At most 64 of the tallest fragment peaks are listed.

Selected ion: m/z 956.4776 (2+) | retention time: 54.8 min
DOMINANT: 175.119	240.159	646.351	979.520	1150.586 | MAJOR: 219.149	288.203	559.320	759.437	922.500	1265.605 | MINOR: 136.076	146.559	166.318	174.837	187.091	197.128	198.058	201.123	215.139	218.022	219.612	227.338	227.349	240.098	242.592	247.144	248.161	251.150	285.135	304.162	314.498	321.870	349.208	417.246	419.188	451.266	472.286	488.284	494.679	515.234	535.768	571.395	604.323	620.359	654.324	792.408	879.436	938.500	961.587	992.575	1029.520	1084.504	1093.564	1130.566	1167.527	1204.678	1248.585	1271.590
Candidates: {"R(cit)VFDKDGNGYISAAELR": "possible", "RVFDKDGNGYISAAELR at M+1": "possible"}
Measured neutral mass: 1910.941 Da
Fragment assignments, taking the likeliest candidate: 136.076 [imm. Y], 175.119 [y1], 201.123 [int. IS], 219.149 [int. VF-CO], 247.144 [int. VF], 288.203 [y2], 417.246 [y3], 488.284 [y4], 559.320 [y5], 646.351 [y6], 759.437 [y7], 922.500 [y8], 979.520 [y9], 1093.564 [y10], 1150.586 [y11], 1265.605 [y12]

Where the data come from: Species sampled: Homo sapiens. This study presents an algorithm to identify cross-linked peptides from mass spectra. It is tested on a data set of human calmodulin in complex with the actin-binding domain of plectin, cross-linked with DSS. The sample: material: protein complex of calmodulin and plectin actin-binding domain; treatment: cross-linking with DSS (disuccinimidyl suberate); method: LC-MS/MS, Q Exactive. Ions fragmented via HCD.